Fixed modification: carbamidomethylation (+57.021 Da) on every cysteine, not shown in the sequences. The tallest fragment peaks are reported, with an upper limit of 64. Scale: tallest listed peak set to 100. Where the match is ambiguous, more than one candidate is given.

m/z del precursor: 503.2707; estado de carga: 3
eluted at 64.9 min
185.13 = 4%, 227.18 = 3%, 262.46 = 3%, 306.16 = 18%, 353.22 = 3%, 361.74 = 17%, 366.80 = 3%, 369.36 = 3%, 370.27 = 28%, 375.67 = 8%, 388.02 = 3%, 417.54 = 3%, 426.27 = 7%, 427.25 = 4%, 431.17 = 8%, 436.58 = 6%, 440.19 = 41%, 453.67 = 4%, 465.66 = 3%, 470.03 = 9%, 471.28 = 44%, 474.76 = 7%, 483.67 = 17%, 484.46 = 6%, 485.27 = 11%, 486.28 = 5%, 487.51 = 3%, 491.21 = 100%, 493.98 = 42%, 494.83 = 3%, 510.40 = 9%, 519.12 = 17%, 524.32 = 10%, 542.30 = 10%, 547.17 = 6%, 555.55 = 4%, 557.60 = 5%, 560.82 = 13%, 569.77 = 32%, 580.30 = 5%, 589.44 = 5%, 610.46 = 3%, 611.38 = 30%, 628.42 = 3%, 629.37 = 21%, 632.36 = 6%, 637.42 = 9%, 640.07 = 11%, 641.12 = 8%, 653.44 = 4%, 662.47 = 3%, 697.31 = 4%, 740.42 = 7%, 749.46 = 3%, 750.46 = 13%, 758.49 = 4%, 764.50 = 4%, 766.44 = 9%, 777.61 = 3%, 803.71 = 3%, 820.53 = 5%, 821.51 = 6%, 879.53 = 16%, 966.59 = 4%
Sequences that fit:
#1 LLR(+10)DELESATGQR(+10) (prob. 99%)
Theoretical neutral mass: 1506.7905 Da
Bonds covered: 8 of 12
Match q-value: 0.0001
Measured neutral mass: 1506.790 Da
Order not shown by the fragments: R3-E5, G11-Q12
Ions assigned: 185.13 y1 | 370.27 y3 | 471.28 y4 | 542.30 y5 | 629.37 y6 | 758.49 y7 | 227.18 b2 | 637.42 b5 | 750.46 b6 | 879.53 b7 | 440.19 b7 2+ | 966.59 b8 | 483.67 b8 2+ | 519.12 b9 2+ | 569.77 b10 2+ | 662.47 b12 2+ | 353.22 y3-NH3 | 524.32 y5-H2O | 306.16 y6-H2O 2+ | 740.42 y7-H2O | 510.40 b9-H2O 2+ | 560.82 b10-H2O 2+

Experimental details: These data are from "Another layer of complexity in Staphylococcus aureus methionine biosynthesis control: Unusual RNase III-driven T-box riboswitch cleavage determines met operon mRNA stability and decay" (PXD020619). The sample material stems from Staphylococcus aureus subsp. aureus str. Newman. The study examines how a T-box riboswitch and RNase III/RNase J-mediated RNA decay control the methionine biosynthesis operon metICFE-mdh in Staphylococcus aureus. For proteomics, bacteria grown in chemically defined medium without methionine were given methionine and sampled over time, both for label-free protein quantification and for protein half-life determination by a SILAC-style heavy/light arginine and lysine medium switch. The digest was prepared with trypsin. Fragmentation | CID. Fragment m/z values are accurate only to about 0.5.